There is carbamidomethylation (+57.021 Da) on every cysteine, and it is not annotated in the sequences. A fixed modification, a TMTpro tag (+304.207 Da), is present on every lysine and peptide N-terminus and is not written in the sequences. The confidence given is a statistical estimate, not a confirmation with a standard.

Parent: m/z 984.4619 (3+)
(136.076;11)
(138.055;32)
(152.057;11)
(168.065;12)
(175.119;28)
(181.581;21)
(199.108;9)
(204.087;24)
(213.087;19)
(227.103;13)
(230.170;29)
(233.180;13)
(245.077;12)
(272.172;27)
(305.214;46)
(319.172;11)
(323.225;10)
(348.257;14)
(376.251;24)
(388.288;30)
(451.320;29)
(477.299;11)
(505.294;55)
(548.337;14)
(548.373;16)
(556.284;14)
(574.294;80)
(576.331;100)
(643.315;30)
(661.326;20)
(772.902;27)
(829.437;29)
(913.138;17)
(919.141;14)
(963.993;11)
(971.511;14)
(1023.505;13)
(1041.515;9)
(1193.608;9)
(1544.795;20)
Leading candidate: AEAPSS(ph)PDVAPAGKEDS(ph)PSASGR, 75% / AEAPS(ph)SPDVAPAGKEDS(ph)PSASGR, 15%
Protein match: PHD and RING finger domain-containing protein 1 (PHRF1, Q9P1Y6) | Location: 1355-1377 | Species: Homo sapiens | Precursor neutral mass: 2950.364 Da
Labelled peaks, assuming the first:
(136.076;11) <?>
(138.055;32) <?>
(152.057;11) <?>
(168.065;12) <?>
(175.119;28) <y1>
(181.581;21) <?>
(199.108;9) <?>
(204.087;24) <?>
(213.087;19) <internal PD>
(227.103;13) <?>
(230.170;29) <?>
(233.180;13) <?>
(245.077;12) <internal ED>
(272.172;27) <?>
(305.214;46) <whole tag>
(319.172;11) <y3>
(323.225;10) <?>
(348.257;14) <a1>
(376.251;24) <b1>
(388.288;30) <?>
(451.320;29) <?>
(477.299;11) <a2>
(505.294;55) <b2>
(548.337;14) <a3>
(548.373;16) <?>
(556.284;14) <y6-H2O>
(574.294;80) <y6>
(576.331;100) <b3>
(643.315;30) <y7-H3PO4>
(661.326;20) <?>
(772.902;27) <y13-H3PO4 2+>
(829.437;29) <b6-H3PO4>
(913.138;17) <?>
(919.141;14) <?>
(963.993;11) <y17-H3PO4 2+>
(971.511;14) <?>
(1023.505;13) <?>
(1041.515;9) <b8-H3PO4>
(1193.608;9) <?>
(1544.795;20) <y13-H3PO4>

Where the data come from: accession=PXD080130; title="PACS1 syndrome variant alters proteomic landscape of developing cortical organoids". Organism: Homo sapiens. The sample: material: cortical organoids. For digestion, trypsin was used. Acquired on Orbitrap Fusion Lumos with HCD.